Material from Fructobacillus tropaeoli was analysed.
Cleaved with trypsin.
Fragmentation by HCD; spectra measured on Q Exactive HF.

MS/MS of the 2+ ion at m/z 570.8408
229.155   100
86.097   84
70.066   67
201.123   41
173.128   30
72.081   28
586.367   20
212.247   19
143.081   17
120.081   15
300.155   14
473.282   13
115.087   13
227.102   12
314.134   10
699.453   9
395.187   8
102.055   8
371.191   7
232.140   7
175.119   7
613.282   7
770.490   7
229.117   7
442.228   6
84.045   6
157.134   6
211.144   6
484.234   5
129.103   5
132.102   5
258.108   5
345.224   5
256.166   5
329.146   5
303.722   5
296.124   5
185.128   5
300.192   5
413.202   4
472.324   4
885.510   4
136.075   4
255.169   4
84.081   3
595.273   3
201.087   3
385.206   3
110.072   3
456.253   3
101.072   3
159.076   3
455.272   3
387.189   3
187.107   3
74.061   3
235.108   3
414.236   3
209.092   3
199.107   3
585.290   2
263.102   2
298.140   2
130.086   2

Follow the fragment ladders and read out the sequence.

The precursor ion at m/z 570.8408 carries charge 2+, so its neutral mass is 1139.667 Da.

For the y series, read from the C-terminus and start from water plus a proton (19.018):
y1 175.119: +156.101 = R
y2 232.140: +57.021 = G
y3 345.224: +113.084 = L/I
y4 473.282: +128.058 = Q
y5 586.367: +113.085 = L/I
y6 699.453: +113.086 = L/I
y7 770.490: +71.037 = A
y8 885.510: +115.020 = D
From the end of the y ladder to the whole peptide (MH+): 255.16 = a gap (could be R + V, in either order)

b ladder, starting at 1.007 for a proton, read from the N-terminus:
b2 143.081: +142.074 = tentatively A + A
b3 256.166: +113.085 = L/I
b4 371.191: +115.025 = D
b5 442.228: +71.037 = A

From these steps alone: {142.074}LDALLQLGR. L = Leu or Ile.

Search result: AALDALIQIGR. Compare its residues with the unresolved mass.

AA weighs 142.074, for the gap of 142.074.
Whole peptide: calculated 1139.666 Da, measured 1139.667.

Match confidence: near certain
Peak identities: 175.119 [y1]; 232.140 [y2]; 345.224 [y3]; 473.282 [y4]; 586.367 [y5]; 699.453 [y6]; 770.490 [y7]; 885.510 [y8]; 143.081 [b2]; 256.166 [b3]; 371.191 [b4]; 442.228 [b5]; 455.272 [y4-H2O]; 456.253 [y4-NH3]; 115.087 [a2]; 414.236 [a5]; 300.155 [internal-ALD]; 84.045 [immonium Q-NH3]; 86.097 [immonium L/I]; 101.072 [immonium Q]